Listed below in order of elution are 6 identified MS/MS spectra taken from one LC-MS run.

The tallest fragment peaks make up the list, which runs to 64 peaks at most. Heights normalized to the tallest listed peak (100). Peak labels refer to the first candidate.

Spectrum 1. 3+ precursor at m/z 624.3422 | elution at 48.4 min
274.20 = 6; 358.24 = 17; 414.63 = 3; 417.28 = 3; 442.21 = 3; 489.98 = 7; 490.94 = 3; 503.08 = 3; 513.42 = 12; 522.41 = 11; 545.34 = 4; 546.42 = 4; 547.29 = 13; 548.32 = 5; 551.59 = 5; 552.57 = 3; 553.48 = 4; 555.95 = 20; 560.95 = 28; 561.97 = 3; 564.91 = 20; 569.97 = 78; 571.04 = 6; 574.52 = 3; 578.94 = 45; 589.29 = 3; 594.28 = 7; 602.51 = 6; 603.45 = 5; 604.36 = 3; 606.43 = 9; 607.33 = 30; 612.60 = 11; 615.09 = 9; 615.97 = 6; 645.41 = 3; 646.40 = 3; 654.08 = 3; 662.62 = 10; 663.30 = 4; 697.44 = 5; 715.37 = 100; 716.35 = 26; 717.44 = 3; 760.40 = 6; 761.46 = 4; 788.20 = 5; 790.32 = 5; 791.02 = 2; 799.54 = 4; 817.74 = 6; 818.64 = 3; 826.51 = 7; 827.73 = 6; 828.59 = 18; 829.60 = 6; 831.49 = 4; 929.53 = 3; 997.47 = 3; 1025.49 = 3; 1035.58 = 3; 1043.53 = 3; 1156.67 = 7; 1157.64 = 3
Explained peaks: 274.20 y2, 547.29 y5, 715.37 y7, 358.24 y7(2+), 828.59 y8, 929.53 y9, 1043.53 b9, 522.41 b9(2+), 1156.67 b10, 578.94 b10(2+), 662.62 b12(2+), 799.54 b15(2+), 697.44 y7-H2O, 513.42 b9-H2O(2+), 569.97 b10-H2O(2+), 548.32 y5 13C, 716.35 y7 13C, 829.60 y8 13C, 1157.64 b10 13C
Putative peptide: LRNISWTATLPAGTDVR
ID confidence: 90%
Monoisotopic mass: 1870.0061 Da; Residues whose order the peaks leave open: L1-A8, P11-A12, G13-D15, V16-R17

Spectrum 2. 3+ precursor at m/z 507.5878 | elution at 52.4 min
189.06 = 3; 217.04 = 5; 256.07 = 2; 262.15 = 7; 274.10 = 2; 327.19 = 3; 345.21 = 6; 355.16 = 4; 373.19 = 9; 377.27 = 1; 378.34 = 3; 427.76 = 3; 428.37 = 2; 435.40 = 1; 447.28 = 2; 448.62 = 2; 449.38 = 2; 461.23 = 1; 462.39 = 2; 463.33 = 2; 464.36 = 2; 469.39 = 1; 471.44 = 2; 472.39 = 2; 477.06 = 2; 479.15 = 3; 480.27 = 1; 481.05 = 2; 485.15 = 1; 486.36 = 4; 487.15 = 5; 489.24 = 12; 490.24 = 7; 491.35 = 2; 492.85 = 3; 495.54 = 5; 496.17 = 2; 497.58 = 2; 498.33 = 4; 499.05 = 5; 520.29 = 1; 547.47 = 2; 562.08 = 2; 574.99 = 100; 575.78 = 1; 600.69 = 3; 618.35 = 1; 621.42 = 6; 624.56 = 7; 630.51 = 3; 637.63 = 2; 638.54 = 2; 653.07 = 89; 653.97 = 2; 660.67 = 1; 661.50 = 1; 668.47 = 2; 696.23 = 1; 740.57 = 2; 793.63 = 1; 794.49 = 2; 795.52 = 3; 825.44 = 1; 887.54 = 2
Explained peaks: 262.15 y2, 378.34 y7(2+), 427.76 y8(2+), 574.99 y10(2+), 624.56 y11(2+), 653.07 y12(2+), 217.04 b2, 373.19 b4, 630.51 b12(2+), 256.07 b3-H2O, 355.16 b4-H2O
Putative peptide: DTGVFFVHAGIDSR
ID confidence: 99%
Monoisotopic mass: 1519.7419 Da; Residues whose order the peaks leave open: D1-T2, H8-D12, S13-R14

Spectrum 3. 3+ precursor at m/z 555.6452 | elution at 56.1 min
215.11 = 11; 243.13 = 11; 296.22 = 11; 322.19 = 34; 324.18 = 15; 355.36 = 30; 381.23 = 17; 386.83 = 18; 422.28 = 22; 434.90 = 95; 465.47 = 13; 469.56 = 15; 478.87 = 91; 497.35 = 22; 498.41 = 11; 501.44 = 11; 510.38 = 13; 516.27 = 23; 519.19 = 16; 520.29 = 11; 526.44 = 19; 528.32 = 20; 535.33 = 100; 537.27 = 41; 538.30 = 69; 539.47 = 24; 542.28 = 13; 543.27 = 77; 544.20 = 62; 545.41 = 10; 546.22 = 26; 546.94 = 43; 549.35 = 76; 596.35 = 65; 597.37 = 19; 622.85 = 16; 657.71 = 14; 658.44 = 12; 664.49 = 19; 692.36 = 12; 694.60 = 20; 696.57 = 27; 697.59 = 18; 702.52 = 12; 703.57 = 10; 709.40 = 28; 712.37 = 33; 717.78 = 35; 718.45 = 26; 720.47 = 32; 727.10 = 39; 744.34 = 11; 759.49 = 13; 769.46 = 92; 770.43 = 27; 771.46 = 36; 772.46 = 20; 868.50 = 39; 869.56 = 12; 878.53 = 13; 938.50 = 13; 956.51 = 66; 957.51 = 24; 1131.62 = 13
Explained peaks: 546.22 y4, 386.83 y6(2+), 956.51 y8, 478.87 y8(2+), 535.33 y9(2+), 727.10 y13(2+), 497.35 b5, 596.35 b6, 709.40 b7, 355.36 b7(2+), 528.32 y4-H2O, 597.37 b6 13C, 957.51 y8 13C
Putative peptide: IVAVNVLPSPEEIER
ID confidence: 90%
Monoisotopic mass: 1663.9145 Da; Residues whose order the peaks leave open: I1-V2, A3-N5, P8-S9, P10-E11, E12-R15

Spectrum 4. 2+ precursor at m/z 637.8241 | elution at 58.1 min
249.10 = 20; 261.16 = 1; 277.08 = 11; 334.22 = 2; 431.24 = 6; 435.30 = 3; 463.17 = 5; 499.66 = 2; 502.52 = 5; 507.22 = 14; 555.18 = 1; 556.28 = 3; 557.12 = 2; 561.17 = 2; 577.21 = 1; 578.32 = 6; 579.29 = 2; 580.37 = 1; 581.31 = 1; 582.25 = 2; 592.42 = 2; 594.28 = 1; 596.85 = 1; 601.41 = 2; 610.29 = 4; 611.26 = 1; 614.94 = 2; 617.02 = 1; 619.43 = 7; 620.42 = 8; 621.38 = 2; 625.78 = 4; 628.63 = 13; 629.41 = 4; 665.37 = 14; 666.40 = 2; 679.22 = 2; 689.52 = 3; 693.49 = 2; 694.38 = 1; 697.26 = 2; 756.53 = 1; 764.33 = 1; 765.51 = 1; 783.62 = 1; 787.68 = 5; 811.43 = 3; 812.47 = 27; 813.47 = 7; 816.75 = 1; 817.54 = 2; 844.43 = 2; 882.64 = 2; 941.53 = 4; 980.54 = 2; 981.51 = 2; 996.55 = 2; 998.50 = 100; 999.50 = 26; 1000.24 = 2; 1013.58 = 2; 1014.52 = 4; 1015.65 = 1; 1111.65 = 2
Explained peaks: 431.24 y4, 578.32 y5, 665.37 y6, 812.47 y7, 941.53 y8, 998.50 y9, 556.28 y10(2+), 277.08 b2, 463.17 b4, 610.29 b5, 697.26 b6, 844.43 b7, 1014.52 b9, 249.10 a2, 435.30 a4, 628.63 parent-H2O(2+), 579.29 y5 13C, 611.26 b5 13C, 666.40 y6 13C, 813.47 y7 13C, 999.50 y9 13C, 1015.65 b9 13C
Putative peptide: YIGEFSFGLNK
ID confidence: 99%
Monoisotopic mass: 1273.6343 Da; Residues whose order the peaks leave open: G8-L9, N10-K11

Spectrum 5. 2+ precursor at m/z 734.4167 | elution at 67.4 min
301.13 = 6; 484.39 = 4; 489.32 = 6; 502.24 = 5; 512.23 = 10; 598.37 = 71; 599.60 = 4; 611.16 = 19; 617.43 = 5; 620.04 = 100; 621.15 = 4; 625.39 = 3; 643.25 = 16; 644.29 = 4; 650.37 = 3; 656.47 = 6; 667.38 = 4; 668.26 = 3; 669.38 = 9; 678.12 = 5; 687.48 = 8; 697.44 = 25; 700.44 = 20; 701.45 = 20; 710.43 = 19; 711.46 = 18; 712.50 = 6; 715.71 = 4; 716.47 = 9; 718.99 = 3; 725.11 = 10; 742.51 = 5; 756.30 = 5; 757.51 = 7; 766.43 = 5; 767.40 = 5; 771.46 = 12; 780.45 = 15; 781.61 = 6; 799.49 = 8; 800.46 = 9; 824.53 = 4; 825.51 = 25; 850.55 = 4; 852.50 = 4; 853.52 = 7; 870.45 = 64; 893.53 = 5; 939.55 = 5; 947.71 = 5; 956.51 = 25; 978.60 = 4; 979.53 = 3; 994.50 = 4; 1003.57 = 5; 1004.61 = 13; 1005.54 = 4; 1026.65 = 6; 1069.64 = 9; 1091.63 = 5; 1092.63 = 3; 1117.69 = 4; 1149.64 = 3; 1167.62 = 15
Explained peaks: 301.13 y3, 598.37 y6, 697.44 y7, 825.51 y8, 956.51 y9, 1069.64 y10, 656.47 y12(2+), 512.23 b5, 643.25 b6, 771.46 b7, 870.45 b8, 1167.62 b11, 625.39 b6-H2O, 852.50 b8-H2O, 853.52 b8-NH3, 1149.64 b11-H2O, 644.29 b6 13C
Putative peptide: GVLELMQVPSIGPK
ID confidence: 99%
Monoisotopic mass: 1466.8167 Da; Residues whose order the peaks leave open: G1-V2, L3-E4, P9-I11, G12-K14

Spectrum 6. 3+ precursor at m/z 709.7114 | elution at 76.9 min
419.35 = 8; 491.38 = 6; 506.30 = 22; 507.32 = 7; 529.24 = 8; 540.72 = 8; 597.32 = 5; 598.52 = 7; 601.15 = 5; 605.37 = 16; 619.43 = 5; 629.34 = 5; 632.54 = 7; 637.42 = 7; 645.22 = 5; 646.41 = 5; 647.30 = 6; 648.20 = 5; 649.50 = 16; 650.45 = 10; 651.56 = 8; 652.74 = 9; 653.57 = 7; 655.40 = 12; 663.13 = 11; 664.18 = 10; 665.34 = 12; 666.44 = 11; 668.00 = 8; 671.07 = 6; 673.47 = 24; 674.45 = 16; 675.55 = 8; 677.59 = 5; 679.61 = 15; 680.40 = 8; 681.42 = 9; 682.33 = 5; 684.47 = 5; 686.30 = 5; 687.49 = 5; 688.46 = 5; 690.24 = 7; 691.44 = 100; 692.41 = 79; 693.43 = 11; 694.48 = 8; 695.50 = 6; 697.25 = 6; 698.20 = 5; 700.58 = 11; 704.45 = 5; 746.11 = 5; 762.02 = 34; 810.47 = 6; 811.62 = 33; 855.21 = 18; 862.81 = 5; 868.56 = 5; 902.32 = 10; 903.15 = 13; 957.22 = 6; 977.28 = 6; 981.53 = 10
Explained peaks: 419.35 y3, 506.30 y4, 605.37 y5, 704.45 y6, 529.24 b5, 868.56 b8, 981.53 b9, 540.72 b10(2+), 663.13 b12(2+), 762.02 b14(2+), 811.62 b15(2+), 855.21 b16(2+), 507.32 y4 13C
Putative peptide: TPQAMPELIVDEVVVSLMR
ID confidence: 90%
Monoisotopic mass: 2126.1115 Da; Residues whose order the peaks leave open: T1-M5, P6-L8, D11-E12, L17-R19

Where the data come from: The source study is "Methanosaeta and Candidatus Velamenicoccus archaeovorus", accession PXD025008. Experimental condition: run type: fraction series; organism: Methanosaeta and Candidatus Velamenicoccus archaeovorus (enrichment culture); material: cells; medium: methanogenic medium with limonene as carbon source; extract: 10 000 S pellet (10kS cells); fraction: gel slice 01. enzyme=trypsin. Fragment spectra were generated by CID and measured on LTQ Orbitrap Velos. Low-resolution MS/MS; allow 0.5 m/z on fragment masses.